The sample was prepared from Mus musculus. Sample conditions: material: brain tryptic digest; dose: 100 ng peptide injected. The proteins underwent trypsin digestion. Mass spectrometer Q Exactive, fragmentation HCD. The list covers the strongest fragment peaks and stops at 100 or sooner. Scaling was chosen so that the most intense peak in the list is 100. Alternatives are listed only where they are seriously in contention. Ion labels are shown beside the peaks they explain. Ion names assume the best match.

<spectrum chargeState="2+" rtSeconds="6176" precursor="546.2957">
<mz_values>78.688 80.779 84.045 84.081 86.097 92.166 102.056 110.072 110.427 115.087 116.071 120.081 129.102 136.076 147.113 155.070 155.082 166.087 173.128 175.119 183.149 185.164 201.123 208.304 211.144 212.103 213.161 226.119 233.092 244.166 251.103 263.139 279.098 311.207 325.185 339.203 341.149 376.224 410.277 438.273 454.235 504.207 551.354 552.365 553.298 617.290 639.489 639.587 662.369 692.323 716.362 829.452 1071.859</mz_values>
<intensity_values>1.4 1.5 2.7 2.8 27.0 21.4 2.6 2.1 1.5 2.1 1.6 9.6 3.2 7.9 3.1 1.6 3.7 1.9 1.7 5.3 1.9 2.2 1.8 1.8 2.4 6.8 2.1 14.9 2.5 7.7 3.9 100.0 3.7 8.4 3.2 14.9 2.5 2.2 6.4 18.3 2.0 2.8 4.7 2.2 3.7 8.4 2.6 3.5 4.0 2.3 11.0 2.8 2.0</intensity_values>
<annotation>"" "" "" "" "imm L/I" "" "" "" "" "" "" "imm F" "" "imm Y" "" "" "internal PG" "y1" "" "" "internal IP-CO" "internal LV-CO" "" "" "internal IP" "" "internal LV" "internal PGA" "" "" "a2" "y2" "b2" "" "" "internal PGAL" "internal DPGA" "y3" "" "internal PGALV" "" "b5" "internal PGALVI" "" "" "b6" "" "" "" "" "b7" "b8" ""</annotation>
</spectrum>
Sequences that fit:
1. YDPGALVIPF: high
PTMs: none
Chemical formula: C54H78N10O14
Calculated mass: 1090.5699 Da
Bonds covered: 6 of 9
From protein: Obg-like ATPase 1 (Ola1, Q9CZ30)
Protein's organism: Mus musculus
Precursor neutral mass: 1090.577 Da
Order not shown by the fragments: Y1-D2, P3-A5